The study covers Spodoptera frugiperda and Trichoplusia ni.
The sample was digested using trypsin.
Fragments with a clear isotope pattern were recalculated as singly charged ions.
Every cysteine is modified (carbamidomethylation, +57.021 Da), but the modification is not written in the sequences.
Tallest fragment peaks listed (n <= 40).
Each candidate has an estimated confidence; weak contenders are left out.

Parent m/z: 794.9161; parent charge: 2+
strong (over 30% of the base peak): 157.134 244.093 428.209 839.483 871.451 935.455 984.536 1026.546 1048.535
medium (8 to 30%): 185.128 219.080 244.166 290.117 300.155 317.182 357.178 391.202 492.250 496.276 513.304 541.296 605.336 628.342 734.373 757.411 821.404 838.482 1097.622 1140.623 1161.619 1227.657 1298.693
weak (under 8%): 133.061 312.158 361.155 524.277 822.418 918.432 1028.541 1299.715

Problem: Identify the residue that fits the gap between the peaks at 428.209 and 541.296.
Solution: The gap is 113.087, which matches leucine or isoleucine (L/I), residue mass 113.084.

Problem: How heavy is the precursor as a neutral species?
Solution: 1587.818 Da, found by subtracting 1.00728 from the m/z and multiplying the difference by 2.

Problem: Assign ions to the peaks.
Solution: 157.134 = a2 | 185.128 = b2 | 244.093 = DQ internal | 244.166 = y2 | 300.155 = b3 | 357.178 = LDQ internal | 391.202 = y3 | 428.209 = b4 | 492.250 = y4 | 513.304 = a5 | 524.277 = b5-NH3 | 541.296 = b5 | 605.336 = y5 | 734.373 = y6 | 757.411 = y7-CH4SO | 821.404 = y7 | 871.451 = y8-CH4SO | 918.432 = y8-NH3 | 935.455 = y8 | 984.536 = y9-CH4SO | 1048.535 = y9 | 1097.622 = y10-CH4SO | 1161.619 = y10

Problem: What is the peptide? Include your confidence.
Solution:
1. ALDQILNSEITM[Oxidation]PK: 0.99

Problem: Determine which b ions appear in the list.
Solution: b2, b3, b4 and b5.

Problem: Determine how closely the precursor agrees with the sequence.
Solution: The deviation from the calculated m/z of 794.9162 is -0.1 ppm.